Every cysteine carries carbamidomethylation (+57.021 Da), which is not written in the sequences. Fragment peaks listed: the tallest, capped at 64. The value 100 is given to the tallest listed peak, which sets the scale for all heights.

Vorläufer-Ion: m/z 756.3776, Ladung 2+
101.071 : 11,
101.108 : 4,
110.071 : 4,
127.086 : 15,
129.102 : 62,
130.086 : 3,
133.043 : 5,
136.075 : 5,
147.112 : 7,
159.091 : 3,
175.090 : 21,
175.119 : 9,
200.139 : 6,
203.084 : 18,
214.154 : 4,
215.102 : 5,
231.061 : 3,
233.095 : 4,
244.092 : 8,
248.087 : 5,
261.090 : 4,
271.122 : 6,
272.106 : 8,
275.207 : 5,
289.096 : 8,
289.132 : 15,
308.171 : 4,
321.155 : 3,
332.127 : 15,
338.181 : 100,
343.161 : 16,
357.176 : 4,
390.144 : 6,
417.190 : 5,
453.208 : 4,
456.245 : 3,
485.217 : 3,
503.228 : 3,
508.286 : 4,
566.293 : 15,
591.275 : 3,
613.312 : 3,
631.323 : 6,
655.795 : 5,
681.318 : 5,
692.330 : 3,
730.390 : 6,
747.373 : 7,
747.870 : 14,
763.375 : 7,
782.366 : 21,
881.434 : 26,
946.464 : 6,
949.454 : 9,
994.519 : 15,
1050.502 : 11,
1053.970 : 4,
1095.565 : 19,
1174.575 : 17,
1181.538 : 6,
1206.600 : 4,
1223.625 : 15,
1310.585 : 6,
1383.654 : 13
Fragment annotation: 338.181 -> y2, 881.434 -> y7, 782.366 -> y6, 1095.565 -> y9, 1174.575 -> b10, 1223.625 -> y10, 566.293 -> y4, 289.132 -> b2, 994.519 -> y8, 747.870 -> prec-NH3++, 1383.654 -> y11, 101.071 -> imm. Q, 175.119 -> y1, 289.096 -> internal CQ, 272.106 -> b2-NH3, 747.373 -> prec-H2O++, 730.390 -> b6, 946.464 -> b8, 271.122 -> b2-H2O, 631.323 -> b5, 390.144 -> internal CQT, 133.043 -> imm. C(cam), 417.190 -> b3, 681.318 -> y5, 136.075 -> imm. Y, 1206.600 -> y10-NH3, 101.108 -> a1, 453.208 -> y3, 613.312 -> b5-H2O, 503.228 -> internal CQTL, 692.330 -> y11++, 321.155 -> y2-NH3
Candidate sequences:
- KCQTLVTDIDYR - 0.99
Molecular formula: C64H106N18O22S | Matched intensity: 58% | Protein match: Nebulin (NEB, P20929) | Neutral mass: 1510.741 Da | Residues whose order the peaks leave open: none

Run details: Sample origin: Homo sapiens. The sample: method: strong cation exchange fractionation; extract: strong cation exchange peptide fraction; fraction: SCX fraction 5. Digest: trypsin. MS2 fragmentation method: HCD.